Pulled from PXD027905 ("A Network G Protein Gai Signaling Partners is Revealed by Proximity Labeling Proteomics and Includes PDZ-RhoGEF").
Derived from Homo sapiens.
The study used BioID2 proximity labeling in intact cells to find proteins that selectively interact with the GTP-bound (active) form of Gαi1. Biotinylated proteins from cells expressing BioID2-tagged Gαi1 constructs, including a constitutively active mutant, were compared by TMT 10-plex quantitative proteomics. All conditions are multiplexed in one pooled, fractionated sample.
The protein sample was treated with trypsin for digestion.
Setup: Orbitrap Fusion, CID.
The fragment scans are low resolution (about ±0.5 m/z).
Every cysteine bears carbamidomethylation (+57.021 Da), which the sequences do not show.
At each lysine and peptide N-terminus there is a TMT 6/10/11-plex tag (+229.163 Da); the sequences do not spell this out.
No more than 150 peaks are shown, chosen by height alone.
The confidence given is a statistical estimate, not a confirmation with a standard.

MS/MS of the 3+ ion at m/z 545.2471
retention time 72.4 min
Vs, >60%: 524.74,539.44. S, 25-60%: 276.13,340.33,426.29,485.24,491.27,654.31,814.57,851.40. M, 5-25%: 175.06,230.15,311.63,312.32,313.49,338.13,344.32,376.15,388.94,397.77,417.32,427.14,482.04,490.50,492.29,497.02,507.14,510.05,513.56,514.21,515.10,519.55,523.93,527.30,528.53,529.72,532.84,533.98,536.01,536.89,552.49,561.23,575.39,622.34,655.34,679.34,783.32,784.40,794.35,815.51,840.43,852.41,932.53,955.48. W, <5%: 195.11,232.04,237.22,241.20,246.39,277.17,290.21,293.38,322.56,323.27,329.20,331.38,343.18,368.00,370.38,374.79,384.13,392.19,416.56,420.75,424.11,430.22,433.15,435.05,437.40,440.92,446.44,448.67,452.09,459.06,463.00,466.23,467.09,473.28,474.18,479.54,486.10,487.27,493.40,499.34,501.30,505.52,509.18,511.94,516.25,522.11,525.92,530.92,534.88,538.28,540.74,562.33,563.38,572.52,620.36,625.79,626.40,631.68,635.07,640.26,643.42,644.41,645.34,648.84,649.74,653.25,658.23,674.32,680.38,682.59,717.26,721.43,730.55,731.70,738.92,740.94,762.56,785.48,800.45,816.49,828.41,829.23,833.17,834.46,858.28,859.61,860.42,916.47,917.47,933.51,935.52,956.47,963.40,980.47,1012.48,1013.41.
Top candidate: TCYEGN(+0.98)GHFYR, 99%
PTMs: deamidation on N6
Formula: C69[13C]4H101N18[15N]O22S
Monoisotopic mass: 1632.7194 Da
Error: +0.1 ppm
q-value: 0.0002
Taxon: Homo sapiens
Assignments: 338.13 is y2, 340.33 is y5++, 397.77 is y6++, 426.29 is y7++, 485.24 is y3, 486.10 is y3 M+1, 491.27 is b2, 492.29 is b2 M+1, 539.44 is prec-H2O+++, 575.39 is b8++, 622.34 is y4, 654.31 is b3, 655.34 is b3 M+1, 679.34 is y5, 680.38 is y5 M+1, 783.32 is b4, 784.40 is b4 M+1, 794.35 is y6, 840.43 is b5, 851.40 is y7, 852.41 is y7 M+1, 955.48 is b6, 956.47 is b6 M+1, 980.47 is y8, 1012.48 is b7, 1013.41 is b7 M+1